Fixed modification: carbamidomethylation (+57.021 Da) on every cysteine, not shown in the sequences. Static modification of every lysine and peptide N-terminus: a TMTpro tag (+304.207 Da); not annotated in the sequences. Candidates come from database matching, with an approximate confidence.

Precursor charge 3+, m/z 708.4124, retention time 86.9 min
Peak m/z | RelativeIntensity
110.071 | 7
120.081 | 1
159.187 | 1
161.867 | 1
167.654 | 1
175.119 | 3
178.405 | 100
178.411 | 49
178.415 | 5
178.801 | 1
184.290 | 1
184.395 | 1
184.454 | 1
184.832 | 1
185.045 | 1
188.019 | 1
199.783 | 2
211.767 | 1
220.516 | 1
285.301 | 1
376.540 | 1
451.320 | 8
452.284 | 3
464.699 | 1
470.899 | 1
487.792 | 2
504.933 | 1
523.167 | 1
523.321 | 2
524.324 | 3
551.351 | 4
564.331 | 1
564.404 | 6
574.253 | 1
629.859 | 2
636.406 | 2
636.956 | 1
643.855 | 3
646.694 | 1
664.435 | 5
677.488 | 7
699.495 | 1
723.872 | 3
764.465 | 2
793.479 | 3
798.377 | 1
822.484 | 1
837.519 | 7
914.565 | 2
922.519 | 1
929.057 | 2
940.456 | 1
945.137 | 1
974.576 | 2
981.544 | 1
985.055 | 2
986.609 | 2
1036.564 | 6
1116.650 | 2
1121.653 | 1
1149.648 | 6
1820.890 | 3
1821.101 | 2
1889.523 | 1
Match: FVIEENLHCIIK 0.99
Modified residues: only the fixed ones
Elemental formula: C85[13C]14H161N19[15N]4O25S
Theoretical neutral mass: 2122.2106 Da
Precursor error: +2.3 ppm
Share of listed intensity explained: 26%
Bond coverage: 11 of 11
Protein's organism: Homo sapiens
Labelled peaks:
  451.320 y1
  837.519 y4
  110.071 immonium H
  677.488 y3
  1036.564 b6
  1149.648 b7
  564.404 y2
  664.435 b3
  551.351 b2
  723.872 b9^2+
  793.479 b4
  643.855 b8^2+
  452.284 b1
  974.576 y5
  487.792 y5^2+
  922.519 b5
  1121.653 a7
  120.081 immonium F

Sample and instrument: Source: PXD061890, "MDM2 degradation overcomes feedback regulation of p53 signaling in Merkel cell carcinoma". The biological material was derived from Homo sapiens. The digest was prepared with trypsin. These are HCD spectra acquired on Orbitrap Fusion Lumos.